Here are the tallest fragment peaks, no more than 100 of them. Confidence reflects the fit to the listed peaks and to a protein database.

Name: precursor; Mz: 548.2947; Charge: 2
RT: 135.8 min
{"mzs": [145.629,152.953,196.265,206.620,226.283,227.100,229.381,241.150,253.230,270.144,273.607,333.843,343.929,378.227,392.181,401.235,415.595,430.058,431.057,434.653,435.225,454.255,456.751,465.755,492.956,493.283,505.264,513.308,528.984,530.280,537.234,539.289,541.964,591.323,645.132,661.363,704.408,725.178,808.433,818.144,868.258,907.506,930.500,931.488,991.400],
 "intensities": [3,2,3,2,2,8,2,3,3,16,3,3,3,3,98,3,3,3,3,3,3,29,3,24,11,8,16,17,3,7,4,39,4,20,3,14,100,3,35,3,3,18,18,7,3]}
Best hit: STVFRIPEF, 0.99
Mods: none; Molecular formula: C52H78N12O14; Monoisotopic mass: 1094.5760 Da; Error: -1.1 ppm; Intensity explained: 78%; Cleavages seen: 7 of 8; Source protein: Lipopolysaccharide-responsive and beige-like anchor protein (LRBA, P50851); Position in protein: 1301-1309; Species: Homo sapiens
What each peak is: 704.408 b6; 392.181 y3; 539.289 precursor-H2O 2+; 808.433 y6; 454.255 y7 2+; 465.755 b8 2+; 591.323 b5; 907.506 y7; 930.500 b8; 505.264 y4; 270.144 b3-H2O; 661.363 y5; 227.100 internal PE; 401.235 b7 2+; 435.225 b4; 456.751 b8-H2O 2+

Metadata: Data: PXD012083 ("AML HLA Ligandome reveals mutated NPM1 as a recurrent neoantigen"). The sample material stems from Homo sapiens. Which protease was used? None; the peptides were measured undigested. Precursor fragmentation: CID.